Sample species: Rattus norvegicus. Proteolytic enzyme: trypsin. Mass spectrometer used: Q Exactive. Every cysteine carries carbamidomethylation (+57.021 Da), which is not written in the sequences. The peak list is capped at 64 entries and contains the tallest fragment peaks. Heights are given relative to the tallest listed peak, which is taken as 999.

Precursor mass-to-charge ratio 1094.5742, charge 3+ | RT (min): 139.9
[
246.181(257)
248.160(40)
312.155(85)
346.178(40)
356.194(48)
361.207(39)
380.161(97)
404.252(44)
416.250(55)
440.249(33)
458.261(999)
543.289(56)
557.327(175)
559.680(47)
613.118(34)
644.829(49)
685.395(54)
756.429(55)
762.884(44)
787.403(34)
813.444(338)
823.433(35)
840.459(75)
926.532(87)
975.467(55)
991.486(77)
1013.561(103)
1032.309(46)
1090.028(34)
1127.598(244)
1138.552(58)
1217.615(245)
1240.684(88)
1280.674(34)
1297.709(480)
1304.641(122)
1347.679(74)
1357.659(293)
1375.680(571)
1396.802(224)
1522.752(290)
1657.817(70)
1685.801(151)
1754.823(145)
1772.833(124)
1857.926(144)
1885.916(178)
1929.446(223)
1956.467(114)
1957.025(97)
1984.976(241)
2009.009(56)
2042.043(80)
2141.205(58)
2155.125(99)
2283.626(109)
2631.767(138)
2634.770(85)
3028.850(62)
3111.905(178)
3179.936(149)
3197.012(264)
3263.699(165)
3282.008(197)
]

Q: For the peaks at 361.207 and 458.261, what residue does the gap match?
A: The spacing of 97.054 matches proline (P), whose residue mass is 97.053.

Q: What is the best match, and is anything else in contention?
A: ASLDRPFTSLESAFYSIVGLNSLGAQVPDVK (secure)

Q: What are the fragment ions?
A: y2+ 246.181, b6-NH3++ 312.155, int(PFT) 346.178, int(GAQV) 356.194, y3+ 361.207, y4-H2O+ 440.249, y4+ 458.261, b5+ 543.289, y5+ 557.327, y6+ 685.395, y7+ 756.429, b7+ 787.403, y8+ 813.444, y9+ 926.532, y10+ 1013.561, y11+ 1127.598, b11+ 1217.615, y12+ 1240.684, y13-NH3+ 1280.674, y13+ 1297.709, b12+ 1304.641, b13-H2O+ 1357.659, b13+ 1375.680, y14+ 1396.802, b14+ 1522.752, a15+ 1657.817, b15+ 1685.801, b16-H2O+ 1754.823, b16+ 1772.833, a17+ 1857.926, b17+ 1885.916, b18+ 1984.976, b19+ 2042.043, b20+ 2155.125

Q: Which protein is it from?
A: Dolichyl-diphosphooligosaccharide--protein glycosyltransferase subunit 2 (Rpn2, P25235), residues 39 to 69.